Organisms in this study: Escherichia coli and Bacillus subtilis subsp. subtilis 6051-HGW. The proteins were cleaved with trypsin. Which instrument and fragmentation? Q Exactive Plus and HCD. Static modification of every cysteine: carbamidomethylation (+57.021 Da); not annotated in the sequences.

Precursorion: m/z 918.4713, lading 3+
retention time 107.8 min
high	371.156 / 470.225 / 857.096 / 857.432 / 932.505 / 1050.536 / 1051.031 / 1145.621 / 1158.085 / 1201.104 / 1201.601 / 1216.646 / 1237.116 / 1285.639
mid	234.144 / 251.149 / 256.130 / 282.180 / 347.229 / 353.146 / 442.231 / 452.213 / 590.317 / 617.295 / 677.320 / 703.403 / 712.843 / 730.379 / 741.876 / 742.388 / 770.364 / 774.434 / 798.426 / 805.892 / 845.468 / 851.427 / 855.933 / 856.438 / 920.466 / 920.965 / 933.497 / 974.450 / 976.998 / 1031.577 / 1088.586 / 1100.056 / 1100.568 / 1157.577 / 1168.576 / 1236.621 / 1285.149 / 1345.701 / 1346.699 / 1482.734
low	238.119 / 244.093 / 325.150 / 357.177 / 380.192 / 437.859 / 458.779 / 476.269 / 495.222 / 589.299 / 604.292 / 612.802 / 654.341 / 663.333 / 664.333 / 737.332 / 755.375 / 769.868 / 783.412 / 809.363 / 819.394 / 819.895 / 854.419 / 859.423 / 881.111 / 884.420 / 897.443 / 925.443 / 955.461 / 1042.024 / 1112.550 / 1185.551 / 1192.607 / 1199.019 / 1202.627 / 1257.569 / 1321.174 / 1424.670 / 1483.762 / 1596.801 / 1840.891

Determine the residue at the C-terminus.
Lysine (K)

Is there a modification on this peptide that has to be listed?
No.

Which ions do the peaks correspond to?
234.144 = y2+, 238.119 = int PAS-H2O, 256.130 = int PAS, 282.180 = b3+, 347.229 = y3+, 357.177 = int LNE, 371.156 = int PASD, 380.192 = int LHE, 470.225 = int PASDV, 476.269 = y4+, 495.222 = int EDLH, 590.317 = y5+, 617.295 = int PASDVF, 654.341 = b7+, 664.333 = y14-H2O++, 703.403 = y6+, 741.876 = y15++, 774.434 = y7+, 783.412 = b8-H2O+, 798.426 = y16++, 845.468 = y8+, 855.933 = y17++, 857.096 = y25+++, 857.432 = y25+++ M+1, 920.466 = y18++, 932.505 = y9+, 976.998 = y19++, 1031.577 = y10+, 1042.024 = y20-NH3++, 1050.536 = y20++, 1051.031 = y20++ M+1, 1088.586 = y11+, 1100.056 = y21++, 1100.568 = y21++ M+1, 1145.621 = y12+, 1157.577 = y22++, 1192.607 = y23-NH3++, 1201.104 = y23++, 1216.646 = y13+, 1236.621 = y24++, 1285.149 = y25++, 1345.701 = y14+, 1346.699 = y14+ M+1, 1482.734 = y15+

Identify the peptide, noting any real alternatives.
LAPASDVFIEDLHEAGGVSAALNELSK
Estimated probability: 0.99